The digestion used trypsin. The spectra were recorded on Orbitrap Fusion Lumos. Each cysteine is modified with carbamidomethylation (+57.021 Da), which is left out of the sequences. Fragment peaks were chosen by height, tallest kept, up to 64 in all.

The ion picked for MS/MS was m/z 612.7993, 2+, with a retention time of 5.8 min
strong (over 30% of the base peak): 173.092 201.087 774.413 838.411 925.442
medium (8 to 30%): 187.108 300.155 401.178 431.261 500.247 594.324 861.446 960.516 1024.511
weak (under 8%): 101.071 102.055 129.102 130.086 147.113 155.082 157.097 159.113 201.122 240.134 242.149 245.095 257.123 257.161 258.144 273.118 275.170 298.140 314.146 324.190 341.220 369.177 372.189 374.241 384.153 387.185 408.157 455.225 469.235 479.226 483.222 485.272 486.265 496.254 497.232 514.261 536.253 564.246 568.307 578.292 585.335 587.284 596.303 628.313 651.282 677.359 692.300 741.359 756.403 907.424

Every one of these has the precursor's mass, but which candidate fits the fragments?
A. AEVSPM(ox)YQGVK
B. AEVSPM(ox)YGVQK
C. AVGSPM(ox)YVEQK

B, namely AEVSPM(ox)YGVQK.

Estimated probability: 99%
Interpreted peaks: 147.113 y1+ | 275.170 y2+ | 374.241 y3+ | 431.261 y4+ | 594.324 y5+ | 741.359 y6+ | 838.411 y7+ | 925.442 y8+ | 1024.511 y9+ | 201.087 b2+ | 300.155 b3+ | 387.185 b4+ | 129.102 y1-H2O+ | 130.086 y1-NH3+ | 257.161 y2-H2O+ | 258.144 y2-NH3+ | 677.359 y6-CH4SO+ | 774.413 y7-CH4SO+ | 861.446 y8-CH4SO+ | 960.516 y9-CH4SO+ | 369.177 b4-H2O+ | 173.092 a2+ | 157.097 int. GV | 159.113 int. VS-CO | 187.108 int. VS | 245.095 int. PM(ox) | 408.157 int. PM(ox)Y | 564.246 int. PM(ox)YGV | 101.071 imm. Q | 102.055 imm. E